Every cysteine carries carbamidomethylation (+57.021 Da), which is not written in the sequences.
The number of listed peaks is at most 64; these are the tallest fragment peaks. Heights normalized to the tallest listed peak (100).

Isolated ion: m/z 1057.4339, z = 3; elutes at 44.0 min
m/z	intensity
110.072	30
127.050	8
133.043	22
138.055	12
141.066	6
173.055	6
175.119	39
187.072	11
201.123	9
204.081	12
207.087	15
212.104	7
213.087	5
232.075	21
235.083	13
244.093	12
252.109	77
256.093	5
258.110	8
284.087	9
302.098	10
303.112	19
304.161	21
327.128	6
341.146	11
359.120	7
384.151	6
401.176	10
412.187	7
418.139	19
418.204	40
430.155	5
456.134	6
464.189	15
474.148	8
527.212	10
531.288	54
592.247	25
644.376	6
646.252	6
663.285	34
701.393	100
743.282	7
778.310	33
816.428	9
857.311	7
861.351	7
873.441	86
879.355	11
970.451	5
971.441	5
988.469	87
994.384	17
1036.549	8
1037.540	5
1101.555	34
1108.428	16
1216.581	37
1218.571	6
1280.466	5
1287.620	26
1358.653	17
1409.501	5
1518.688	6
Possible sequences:
1. HNPDQADTDNN[Deamidated]GEGDACAADIDGDGILNER (confident)
Mods: deamidation on N11
Elemental formula: C123H188N40O57S
Calculated monoisotopic mass: 3169.2763 Da
Error: +1.1 ppm
Bond coverage: 23 of 29
Source protein: Thrombospondin-1 (THBS1, P07996)
Precursor neutral mass: 3169.280 Da
Order not fixed by the main ion series: H1-N2, P3-D4, N11-G12, E13-A16
Peaks accounted for:
110.072	30	immonium H
127.050	8	?
133.043	22	immonium C(cam)
138.055	12	?
141.066	6	?
173.055	6	int N[Deamidated]G
175.119	39	y1
187.072	11	int AD
201.123	9	?
204.081	12	int AC-CO
207.087	15	?
212.104	7	int NP
213.087	5	int PD
232.075	21	int AC
235.083	13	b2-NH3
244.093	12	int DQ
252.109	77	b2
256.093	5	?
258.110	8	int AAD
284.087	9	int N[Deamidated]GE-H2O
302.098	10	int N[Deamidated]GE
303.112	19	int ACA
304.161	21	y2
327.128	6	int NPD
341.146	11	int PDQ
359.120	7	int N[Deamidated]GEG
384.151	6	?
401.176	10	y3-NH3
412.187	7	?
418.139	19	int DACA
418.204	40	y3
430.155	5	int DQAD
456.134	6	?
464.189	15	b4
474.148	8	?
527.212	10	int PDQAD
531.288	54	y4
592.247	25	b5
644.376	6	y5
646.252	6	b6-NH3
663.285	34	b6
701.393	100	y6
743.282	7	?
778.310	33	b7
816.428	9	y7
857.311	7	?
861.351	7	b8-H2O
873.441	86	y8
879.355	11	b8
970.451	5	y9-H2O
971.441	5	y9-NH3
988.469	87	y9
994.384	17	b9
1036.549	8	?
1037.540	5	?
1101.555	34	y10
1108.428	16	b10
1216.581	37	y11
1218.571	6	?
1280.466	5	b12
1287.620	26	y12
1358.653	17	y13
1409.501	5	?
1518.688	6	y14

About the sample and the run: The sample is from Homo sapiens. These are HCD spectra.